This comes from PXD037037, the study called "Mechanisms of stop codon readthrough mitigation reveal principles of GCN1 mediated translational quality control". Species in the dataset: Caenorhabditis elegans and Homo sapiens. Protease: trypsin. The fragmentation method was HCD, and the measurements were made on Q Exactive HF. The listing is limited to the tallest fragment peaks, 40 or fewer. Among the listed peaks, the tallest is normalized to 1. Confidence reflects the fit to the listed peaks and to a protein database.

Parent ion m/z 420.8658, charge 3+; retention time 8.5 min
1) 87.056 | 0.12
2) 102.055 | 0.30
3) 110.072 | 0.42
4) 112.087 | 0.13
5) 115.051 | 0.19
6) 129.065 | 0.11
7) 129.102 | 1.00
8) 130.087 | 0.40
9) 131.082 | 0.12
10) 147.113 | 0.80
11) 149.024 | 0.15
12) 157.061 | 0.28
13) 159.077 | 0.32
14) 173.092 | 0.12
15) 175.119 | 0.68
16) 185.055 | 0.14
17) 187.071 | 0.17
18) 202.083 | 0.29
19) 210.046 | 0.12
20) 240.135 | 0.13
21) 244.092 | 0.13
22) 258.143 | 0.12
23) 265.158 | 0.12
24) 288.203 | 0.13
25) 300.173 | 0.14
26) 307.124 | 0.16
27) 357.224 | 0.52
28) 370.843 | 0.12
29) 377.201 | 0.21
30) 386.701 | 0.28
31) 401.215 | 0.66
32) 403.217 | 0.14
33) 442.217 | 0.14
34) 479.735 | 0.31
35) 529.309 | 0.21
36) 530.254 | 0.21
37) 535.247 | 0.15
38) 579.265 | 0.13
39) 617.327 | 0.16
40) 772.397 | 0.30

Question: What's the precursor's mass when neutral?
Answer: From (m/z − 1.00728) × 3 we get 1259.576 Da.

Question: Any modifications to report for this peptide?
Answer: No, nothing to report.

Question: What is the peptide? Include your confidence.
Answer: SNTGEGGEKPER (99%)

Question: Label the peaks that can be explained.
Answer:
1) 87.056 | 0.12 [imm. N]
2) 102.055 | 0.30 [imm. E]
3) 110.072 | 0.42 [unknown]
4) 112.087 | 0.13 [imm. R-NH3]
5) 115.051 | 0.19 [unknown]
6) 129.065 | 0.11 [unknown]
7) 129.102 | 1.00 [unknown]
8) 130.087 | 0.40 [unknown]
9) 131.082 | 0.12 [unknown]
10) 147.113 | 0.80 [unknown]
11) 149.024 | 0.15 [unknown]
12) 157.061 | 0.28 [unknown]
13) 159.077 | 0.32 [unknown]
14) 173.092 | 0.12 [unknown]
15) 175.119 | 0.68 [y1]
16) 185.055 | 0.14 [b2-NH3]
17) 187.071 | 0.17 [unknown]
18) 202.083 | 0.29 [b2]
19) 210.046 | 0.12 [unknown]
20) 240.135 | 0.13 [unknown]
21) 244.092 | 0.13 [int. GEG]
22) 258.143 | 0.12 [unknown]
23) 265.158 | 0.12 [y4 2+]
24) 288.203 | 0.13 [unknown]
25) 300.173 | 0.14 [unknown]
26) 307.124 | 0.16 [unknown]
27) 357.224 | 0.52 [unknown]
28) 370.843 | 0.12 [unknown]
29) 377.201 | 0.21 [unknown]
30) 386.701 | 0.28 [y7 2+]
31) 401.215 | 0.66 [y3]
32) 403.217 | 0.14 [unknown]
33) 442.217 | 0.14 [y8-H2O 2+]
34) 479.735 | 0.31 [y9 2+]
35) 529.309 | 0.21 [y4]
36) 530.254 | 0.21 [y10 2+]
37) 535.247 | 0.15 [unknown]
38) 579.265 | 0.13 [unknown]
39) 617.327 | 0.16 [unknown]
40) 772.397 | 0.30 [y7]

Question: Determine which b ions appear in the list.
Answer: b2.

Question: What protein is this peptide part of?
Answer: glutamate synthase (NADH) (CELE_W07E11.1, K8F7V7, Caenorhabditis elegans), residues 950 to 961.

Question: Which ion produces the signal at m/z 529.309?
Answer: The annotation at m/z 529.309 is y4, which stands for the last 4 residues (KPER), charge 1+.

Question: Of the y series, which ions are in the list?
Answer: y1, y3, y4, y7, y9 and y10.